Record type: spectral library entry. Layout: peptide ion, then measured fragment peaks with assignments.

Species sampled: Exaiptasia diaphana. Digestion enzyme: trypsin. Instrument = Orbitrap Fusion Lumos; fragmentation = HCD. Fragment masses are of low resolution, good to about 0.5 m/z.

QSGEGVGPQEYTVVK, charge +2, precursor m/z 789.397
129.02	47 y_1-18
129.99	27
136.00	19 imm. Y
143.08	24
147.06	34 y_1
159.00	49
169.08	13
177.10	64
178.10	15
183.09	14
187.06	41
199.02	15 b_2-17
201.13	17
204.12	18
216.08	25 b_2
222.06	35
226.06	17
244.13	57
246.11	24 y_2
254.06	14
256.10	20 b_3-17
284.14	13
288.12	17
301.08	14
315.13	14
333.14	26
357.14	15
358.10	24
384.06	13 b_4-18
424.16	16
434.14	16
441.18	14 b_5-18
442.14	28 b_5-17
443.19	15
446.08	15 y_4
461.09	14
462.11	16
495.18	14
498.11	21
513.19	18
518.14	15
525.23	17
540.16	14 b_6-18
541.19	13
558.11	14 b_6
575.21	26
581.18	23
599.18	14
609.25	23 y_5
614.15	13
616.26	18
639.34	18
640.20	22
645.21	20
646.22	14
659.24	15
672.95	14
677.33	18
680.22	32
686.05	15
687.36	18
688.29	15
714.34	17
730.20	14
739.47	20
740.41	17
744.26	66
745.28	19
752.33	19
757.32	31
768.08	13
769.10	13
771.39	33
772.39	19
779.41	15
780.51	59 prec-18(2+)
806.28	17
808.15	36
809.17	20
857.31	22
898.26	14
907.26	26
921.28	16
963.35	34 y_8
964.34	13 y_8 iso1
971.37	36
972.35	16
981.31	15
996.33	14
1018.43	18
1020.45	100 y_9
1021.40	51 y_9 iso1
1035.32	23
1036.34	14
1052.35	21
1116.36	17
1133.38	14
1176.44	24 y_11
1180.35	14
1244.49	14
ID confidence: 0.99

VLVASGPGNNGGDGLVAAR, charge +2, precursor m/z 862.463
129.11	25
135.99	11
147.13	10
171.07	11
175.05	31 y_1
185.15	50 a_2
186.10	13
204.09	16
213.13	100 b_2
214.18	13
228.13	16
229.11	11
240.14	13
244.11	31
246.13	18 y_2
258.12	15
270.05	12
284.19	15 a_3
312.18	55 b_3
313.14	10
315.18	10
317.15	35 y_3
339.13	19
355.08	16
357.12	17
371.08	15
372.11	11
383.16	16 b_4
403.11	16
416.21	20 y_4
423.11	11
428.10	13
440.16	10
470.25	10 b_5
516.21	21
527.22	10 b_6
582.22	11
586.35	63 y_6
587.32	17 y_6 iso1
590.88	26
599.23	55 y_13(2+)
599.86	28
610.33	15
619.11	13
627.97	41 y_14(2+)
628.91	13
662.49	22
671.38	20 y_15(2+)
678.36	10
688.03	10
698.11	19
701.38	15 y_7
702.41	13
711.10	11
739.24	14
742.26	12
749.29	11
755.31	11
758.24	28 y_8
759.33	11 y_8 iso1
760.24	11
784.17	11
789.40	10
798.34	10 y_9-17
815.30	54 y_9
816.34	24 y_9 iso1
822.21	15
825.52	14
829.68	12
831.39	15
839.70	10
840.70	11
844.33	15
845.26	22
853.42	26 prec-18(2+)
854.29	11
856.55	11
870.21	20
929.38	41 y_10
930.32	20 y_10 iso1
941.36	25
1026.41	11 y_11-17
1028.37	82
1029.35	18
1043.43	27 y_11
1044.39	11 y_11 iso1
1079.46	12
1100.43	25 y_12
1101.43	13 y_12 iso1
1141.44	44
1142.53	10
1197.45	82 y_13
1198.45	52 y_13 iso1
1254.48	65 y_14
1255.43	33 y_14 iso1
1324.48	10
1341.47	34 y_15
1342.50	25 y_15 iso1
1412.53	19 y_16
1413.50	13 y_16 iso1
ID confidence: 0.99

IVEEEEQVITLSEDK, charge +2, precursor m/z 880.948
120.08	12
129.17	38
130.14	16
136.02	15
143.07	11
147.04	23 y_1
159.01	12
175.09	10
183.09	11
185.13	100 a_2
197.13	20
201.07	13
213.15	53 b_2
214.12	32
225.06	14
229.08	16
231.06	24
234.14	28
240.02	17
241.02	22
242.07	26
244.13	13
257.08	13
258.11	19
259.09	34
262.14	22 y_2
302.08	17
342.17	19 b_3
345.11	15
352.07	12
353.12	41
354.15	13
358.18	11
363.12	13
369.09	11
370.12	36
371.19	13
373.15	14 y_3-18
387.16	16
388.08	19
399.09	10
434.20	16
471.20	11 b_4
478.17	42 y_4
480.15	19
481.16	25
482.21	13
498.19	16
499.15	14
505.19	33
506.22	14
516.14	13
546.25	14
563.27	15
591.22	27 y_5
594.25	13
595.11	15
599.29	12
615.16	11
616.18	10
620.27	20
627.17	11
645.18	10
692.30	67 y_6
693.26	22 y_6 iso1
699.51	14
711.25	10 b_6-18
726.28	13
728.28	11
733.22	13
744.22	15
751.60	14
787.24	11
805.37	64 y_7
806.40	20 y_7 iso1
816.33	20
848.41	11
857.23	21 b_7
858.34	11 b_7 iso1
863.34	13
871.52	28
872.47	17
904.36	39 y_8
905.39	30
940.38	11
956.41	14 b_8
1015.37	21
1020.35	22
1021.29	19
1032.41	33 y_9
1033.47	17 y_9 iso1
1051.42	13 b_9-18
1143.39	11
1149.31	43
1150.36	23
1161.44	28 y_10
1162.48	22 y_10 iso1
1262.43	20
1263.39	12
1290.47	18 y_11
ID confidence: 0.99